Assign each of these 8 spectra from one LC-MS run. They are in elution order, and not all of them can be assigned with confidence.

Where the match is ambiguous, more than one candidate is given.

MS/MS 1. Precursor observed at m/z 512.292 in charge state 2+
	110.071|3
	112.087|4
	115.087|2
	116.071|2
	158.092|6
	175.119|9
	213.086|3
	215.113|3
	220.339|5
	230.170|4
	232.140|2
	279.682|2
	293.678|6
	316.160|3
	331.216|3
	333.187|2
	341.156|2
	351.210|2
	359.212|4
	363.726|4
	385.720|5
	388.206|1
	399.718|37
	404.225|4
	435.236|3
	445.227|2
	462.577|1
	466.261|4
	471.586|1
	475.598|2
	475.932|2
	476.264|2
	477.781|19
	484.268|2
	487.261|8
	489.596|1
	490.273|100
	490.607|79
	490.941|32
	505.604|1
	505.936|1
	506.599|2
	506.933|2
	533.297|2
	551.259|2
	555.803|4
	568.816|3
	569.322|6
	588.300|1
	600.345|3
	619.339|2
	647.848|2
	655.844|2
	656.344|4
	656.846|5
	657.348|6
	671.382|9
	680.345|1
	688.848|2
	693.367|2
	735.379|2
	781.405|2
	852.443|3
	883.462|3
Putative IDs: none found
Observed mass: 1022.569 Da

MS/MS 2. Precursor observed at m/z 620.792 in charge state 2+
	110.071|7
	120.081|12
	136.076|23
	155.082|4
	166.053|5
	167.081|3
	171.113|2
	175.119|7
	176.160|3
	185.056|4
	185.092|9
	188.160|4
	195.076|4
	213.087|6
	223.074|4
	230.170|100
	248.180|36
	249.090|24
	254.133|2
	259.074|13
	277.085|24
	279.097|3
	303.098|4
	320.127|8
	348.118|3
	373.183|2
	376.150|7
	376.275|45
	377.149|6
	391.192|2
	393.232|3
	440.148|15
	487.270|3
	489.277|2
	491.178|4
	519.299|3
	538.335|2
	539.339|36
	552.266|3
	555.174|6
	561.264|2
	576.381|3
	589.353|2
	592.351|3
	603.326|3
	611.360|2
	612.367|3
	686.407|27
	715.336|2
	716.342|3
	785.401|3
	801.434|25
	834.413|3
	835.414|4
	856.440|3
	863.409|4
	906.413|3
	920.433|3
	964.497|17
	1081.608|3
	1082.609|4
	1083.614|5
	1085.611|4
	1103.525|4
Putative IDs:
1. M(ox)EYDFYK(tmt) - 0.99
Protein's organism: Oceanidesulfovibrio marinus
Observed mass: 1239.569 Da
Annotation: 230.17 = intact tag, 376.28 = y1, 539.34 = y2, 686.41 = y3, 801.43 = y4, 277.09 = b2, 249.09 = a2, 136.08 = Y immonium, 964.50 = y5, 440.15 = b3, 259.07 = b2-H2O, 120.08 = F immonium, 376.15 = b3-CH4SO, 213.09 = b2-CH4SO, 555.17 = b4, 491.18 = b4-CH4SO, 279.10 = YD internal

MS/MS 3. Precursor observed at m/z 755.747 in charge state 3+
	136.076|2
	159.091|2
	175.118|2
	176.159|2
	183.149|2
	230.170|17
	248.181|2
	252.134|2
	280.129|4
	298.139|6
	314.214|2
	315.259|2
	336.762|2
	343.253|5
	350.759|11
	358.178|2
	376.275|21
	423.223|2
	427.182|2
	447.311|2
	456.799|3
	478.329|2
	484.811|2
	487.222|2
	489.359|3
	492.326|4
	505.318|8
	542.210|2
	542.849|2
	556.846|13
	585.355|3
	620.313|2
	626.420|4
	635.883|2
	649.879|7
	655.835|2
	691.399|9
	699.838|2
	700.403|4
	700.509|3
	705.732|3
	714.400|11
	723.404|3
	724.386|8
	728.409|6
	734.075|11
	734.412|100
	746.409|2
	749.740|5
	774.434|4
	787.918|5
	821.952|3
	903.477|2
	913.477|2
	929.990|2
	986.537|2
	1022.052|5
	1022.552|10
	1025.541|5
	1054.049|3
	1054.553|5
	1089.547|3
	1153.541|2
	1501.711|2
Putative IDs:
1. (tmt)-IK(tmt)PWEGEEM(ox)WEK(tmt) - 0.99
Protein's organism: Oceanidesulfovibrio marinus
Observed mass: 2264.219 Da
Annotation: 734.41 = p-CH4SO^3+, 376.28 = y1, 230.17 = intact tag, 556.85 = b5^2+, 714.40 = b8^2+, 350.76 = b2^2+, 691.40 = y3, 505.32 = y2, 649.88 = b7^2+, 787.92 = b9^2+, 749.74 = p-H2O^3+, 343.25 = b1, 774.43 = y4-CH4SO, 492.33 = b4^2+, 1089.55 = y7-CH4SO, 700.51 = b2, 585.36 = b6^2+, 903.48 = y5-CH4SO, 315.26 = a1, 159.09 = W immonium, 1501.71 = y10-CH4SO, 1153.54 = y7

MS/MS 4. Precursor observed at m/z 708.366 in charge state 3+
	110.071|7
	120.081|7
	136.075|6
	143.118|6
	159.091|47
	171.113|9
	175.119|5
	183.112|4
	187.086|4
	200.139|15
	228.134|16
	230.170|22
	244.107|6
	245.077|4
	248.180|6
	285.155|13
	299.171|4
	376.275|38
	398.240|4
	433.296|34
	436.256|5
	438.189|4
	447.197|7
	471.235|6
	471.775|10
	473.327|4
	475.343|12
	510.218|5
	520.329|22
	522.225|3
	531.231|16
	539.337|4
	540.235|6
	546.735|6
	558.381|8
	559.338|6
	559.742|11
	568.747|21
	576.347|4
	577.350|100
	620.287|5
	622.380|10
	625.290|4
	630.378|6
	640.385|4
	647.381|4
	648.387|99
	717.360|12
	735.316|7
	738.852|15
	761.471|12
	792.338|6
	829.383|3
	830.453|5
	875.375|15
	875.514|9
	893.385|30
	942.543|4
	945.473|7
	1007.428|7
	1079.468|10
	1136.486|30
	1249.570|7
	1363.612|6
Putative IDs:
1. (tmt)-EATADLDEGADALM(ox)VK(tmt) - 0.60
Observed mass: 2122.076 Da
Annotation: 376.28 = y1, 230.17 = intact tag, 717.36 = b5, 475.34 = y2, 622.38 = y3, 558.38 = y3-CH4SO, 945.47 = b7, 830.45 = b6

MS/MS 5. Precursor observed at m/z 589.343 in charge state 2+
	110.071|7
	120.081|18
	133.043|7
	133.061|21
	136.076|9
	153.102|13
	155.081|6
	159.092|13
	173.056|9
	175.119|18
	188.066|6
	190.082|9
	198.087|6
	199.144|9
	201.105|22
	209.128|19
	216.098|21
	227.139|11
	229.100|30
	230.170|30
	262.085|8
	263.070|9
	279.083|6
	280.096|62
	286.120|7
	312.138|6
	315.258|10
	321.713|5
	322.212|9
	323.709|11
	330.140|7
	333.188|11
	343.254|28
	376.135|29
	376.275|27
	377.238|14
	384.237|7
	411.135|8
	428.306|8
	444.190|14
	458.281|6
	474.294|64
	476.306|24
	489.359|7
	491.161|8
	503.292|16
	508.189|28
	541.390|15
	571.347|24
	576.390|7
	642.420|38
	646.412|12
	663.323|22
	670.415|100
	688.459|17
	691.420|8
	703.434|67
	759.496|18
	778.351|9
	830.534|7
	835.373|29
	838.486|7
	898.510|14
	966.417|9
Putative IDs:
1. (tmt)-VVIFAAGTGN - 0.90
Protein's organism: Oceanidesulfovibrio marinus
Observed mass: 1176.671 Da
Annotation: 230.17 = intact tag, 133.06 = y1, 759.50 = b5, 120.08 = F immonium, 688.46 = b4, 541.39 = b3, 173.06 = y2-NH3, 190.08 = y2, 428.31 = b2, 830.53 = b6, 330.14 = y4-H2O

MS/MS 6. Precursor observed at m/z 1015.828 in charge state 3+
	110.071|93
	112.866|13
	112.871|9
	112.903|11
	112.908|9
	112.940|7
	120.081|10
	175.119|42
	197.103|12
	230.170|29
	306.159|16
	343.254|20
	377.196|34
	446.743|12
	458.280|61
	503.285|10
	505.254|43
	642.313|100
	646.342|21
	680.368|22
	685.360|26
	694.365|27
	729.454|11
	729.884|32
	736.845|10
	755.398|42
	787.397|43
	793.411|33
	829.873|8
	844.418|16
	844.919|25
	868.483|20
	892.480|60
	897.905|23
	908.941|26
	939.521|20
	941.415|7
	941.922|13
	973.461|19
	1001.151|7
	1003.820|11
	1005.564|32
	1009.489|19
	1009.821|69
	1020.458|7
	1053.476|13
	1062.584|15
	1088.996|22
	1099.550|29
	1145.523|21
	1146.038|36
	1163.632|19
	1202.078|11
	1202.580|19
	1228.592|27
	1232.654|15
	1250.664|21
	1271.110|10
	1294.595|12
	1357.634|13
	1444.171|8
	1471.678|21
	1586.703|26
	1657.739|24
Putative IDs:
1. (tmt)-LDGMFVLGTSHADNEEC(cam)ALIHQAMR via the M+1 peak - 0.99
Observed mass: 3044.462 Da (M+1 peak)
Annotation: 642.31 = y5, 110.07 = H immonium, 1009.82 = p-NH3^3+, 458.28 = b2, 892.48 = b6, 505.25 = y4, 787.40 = b13^2+, 175.12 = y1, 755.40 = y6, 377.20 = y3, 793.41 = b5, 729.88 = b12^2+, 1005.56 = b7, 1099.55 = y9, 230.17 = intact tag, 1228.59 = y10, 694.37 = b11^2+, 685.36 = b11-H2O^2+, 1586.70 = y13, 908.94 = b15^2+, 844.92 = b14^2+ M+1, 1657.74 = y14, 897.91 = y15^2+, 1089.00 = b18^2+, 646.34 = b4, 1250.66 = b10, 1471.68 = y12, 939.52 = y8, 868.48 = y7, 343.25 = b1, 1202.58 = b20^2+ M+1, 973.46 = b16^2+, 1009.49 = p-H2O^3+, 1163.63 = b9, 306.16 = y2, 844.42 = b14^2+, 1062.58 = b8, 1232.65 = b10-H2O, 1053.48 = b17^2+, 1357.63 = y11, 941.92 = y16^2+ M+1, 1202.08 = b20^2+, 120.08 = F immonium, 941.42 = y16^2+, 1020.46 = y18^2+

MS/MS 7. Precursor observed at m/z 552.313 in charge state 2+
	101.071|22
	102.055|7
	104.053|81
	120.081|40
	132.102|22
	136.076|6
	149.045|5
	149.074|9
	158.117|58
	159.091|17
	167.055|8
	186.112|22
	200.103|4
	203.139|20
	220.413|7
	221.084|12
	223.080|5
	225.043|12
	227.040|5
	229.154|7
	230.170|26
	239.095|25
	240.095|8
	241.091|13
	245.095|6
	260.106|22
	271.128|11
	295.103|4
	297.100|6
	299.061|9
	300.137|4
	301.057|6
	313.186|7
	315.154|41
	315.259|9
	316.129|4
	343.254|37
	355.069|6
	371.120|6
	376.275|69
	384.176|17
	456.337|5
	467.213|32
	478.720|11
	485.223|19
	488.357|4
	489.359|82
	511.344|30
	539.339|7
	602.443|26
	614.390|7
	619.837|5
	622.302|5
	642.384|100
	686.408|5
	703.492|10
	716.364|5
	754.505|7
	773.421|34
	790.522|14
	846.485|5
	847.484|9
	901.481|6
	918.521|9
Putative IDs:
1. (tmt)-IPAMMQAL - 0.99
Protein's organism: Oceanidesulfovibrio marinus
Observed mass: 1102.611 Da
Annotation: 642.38 = b4, 104.05 = M immonium, 343.25 = b1, 773.42 = b5, 511.34 = b3, 230.17 = intact tag, 132.10 = y1, 101.07 = Q immonium, 203.14 = y2, 315.26 = a1, 614.39 = a4, 313.19 = y3-H2O, 901.48 = b6, 300.14 = PAM internal

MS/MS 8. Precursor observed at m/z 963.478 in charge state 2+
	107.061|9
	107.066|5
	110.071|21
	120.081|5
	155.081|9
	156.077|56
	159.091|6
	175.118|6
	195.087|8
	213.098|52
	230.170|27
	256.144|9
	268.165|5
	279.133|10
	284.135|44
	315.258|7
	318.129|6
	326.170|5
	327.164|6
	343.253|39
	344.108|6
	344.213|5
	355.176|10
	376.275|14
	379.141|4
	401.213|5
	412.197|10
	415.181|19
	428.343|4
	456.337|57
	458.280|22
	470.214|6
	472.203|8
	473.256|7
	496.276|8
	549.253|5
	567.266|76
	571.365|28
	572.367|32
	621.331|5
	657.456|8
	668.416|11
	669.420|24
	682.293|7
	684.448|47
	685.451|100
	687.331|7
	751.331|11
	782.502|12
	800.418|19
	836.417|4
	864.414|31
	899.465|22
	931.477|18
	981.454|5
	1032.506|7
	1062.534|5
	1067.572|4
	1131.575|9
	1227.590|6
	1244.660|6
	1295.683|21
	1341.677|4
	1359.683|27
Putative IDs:
1. (tmt)-NEMM(ox)LPAVLDPWAGH - 0.60
2. (tmt)-NEM(ox)MLPAVLDPWAGH - 0.40
Protein's organism: Oceanidesulfovibrio marinus
Observed mass: 1924.941 Da
Annotation (best match): 567.27 = y5, 156.08 = y1, 213.10 = y2, 284.14 = y3, 864.41 = b5, 1359.68 = b10, 230.17 = intact tag, 1295.68 = b10-CH4SO, 110.07 = H immonium, 800.42 = b5-CH4SO, 931.48 = p-CH4SO^2+, 751.33 = b4, 412.20 = PWAG internal, 355.18 = PWA internal, 1131.58 = b8, 195.09 = y2-H2O, 496.28 = PAVLD internal, 1032.51 = b7, 687.33 = b4-CH4SO, 682.29 = y6, 473.26 = b2, 159.09 = W immonium, 1244.66 = b9, 470.21 = y4, 326.17 = LDP internal, 344.21 = b1, 1062.53 = y10, 268.17 = PAV internal, 836.42 = a5, 1067.57 = b8-CH4SO, 1341.68 = b10-H2O

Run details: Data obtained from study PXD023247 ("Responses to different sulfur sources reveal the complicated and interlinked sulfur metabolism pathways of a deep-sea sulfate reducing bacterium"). Sample origin: Oceanidesulfovibrio marinus. Experimental condition: run type: fraction series; strain: CS1; material: cells. Digestion enzyme: trypsin. Note that the data were acquired on Q Exactive Plus with HCD fragmentation.